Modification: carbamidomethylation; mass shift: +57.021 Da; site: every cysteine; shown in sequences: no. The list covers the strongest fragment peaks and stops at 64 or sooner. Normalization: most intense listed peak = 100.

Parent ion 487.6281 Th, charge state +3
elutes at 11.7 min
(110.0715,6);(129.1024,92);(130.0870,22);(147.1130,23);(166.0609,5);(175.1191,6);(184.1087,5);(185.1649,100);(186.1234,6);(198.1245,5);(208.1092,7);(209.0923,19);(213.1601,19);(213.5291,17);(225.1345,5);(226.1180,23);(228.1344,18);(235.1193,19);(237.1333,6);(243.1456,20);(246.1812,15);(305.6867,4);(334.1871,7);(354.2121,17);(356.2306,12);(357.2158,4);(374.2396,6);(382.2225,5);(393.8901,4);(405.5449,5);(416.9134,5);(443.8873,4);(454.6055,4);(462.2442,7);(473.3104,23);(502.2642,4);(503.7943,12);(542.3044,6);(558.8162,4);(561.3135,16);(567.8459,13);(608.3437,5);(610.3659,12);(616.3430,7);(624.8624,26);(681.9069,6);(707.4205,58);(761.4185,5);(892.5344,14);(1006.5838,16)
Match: VINKNGKPHVQVK
ID confidence: confident, 99%
Alternatives: n/a
Theoretical neutral mass: 1459.8623 Da | Mass error: +0.1 ppm | Matched intensity: 82% | Bond coverage: 11 of 12 | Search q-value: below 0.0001 | Species: Dreissena polymorpha | Precursor neutral mass: 1459.862 Da | Residues whose order the peaks leave open: G6-K7
Peak labels: 147.1130: y1, 246.1812: y2, 374.2396: y3, 473.3104: y4, 610.3659: y5, 305.6867: y5++, 707.4205: y6, 354.2121: y6++, 892.5344: y8, 1006.5838: y9, 503.7943: y9++, 567.8459: y10++, 624.8624: y11++, 416.9134: y11+++, 454.6055: y12+++, 213.1601: b2, 608.3437: b11++, 129.1024: y1-H2O, 130.0870: y1-NH3, 356.2306: y3-H2O, 357.2158: y3-NH3, 616.3430: y11-NH3++, 185.1649: a2, 186.1234: internal-GK, 228.1344: internal-IN, 235.1193: internal-PH, 237.1333: internal-HV, 243.1456: internal-NK, 334.1871: internal-PHV, 462.2442: internal-PHVQ, 561.3135: internal-PHVQV, 110.0715: Imm-H

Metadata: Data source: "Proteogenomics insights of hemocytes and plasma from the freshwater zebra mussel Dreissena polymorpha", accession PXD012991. The biological material was derived from Dreissena polymorpha. Digested with trypsin. The peptides were measured on Q Exactive.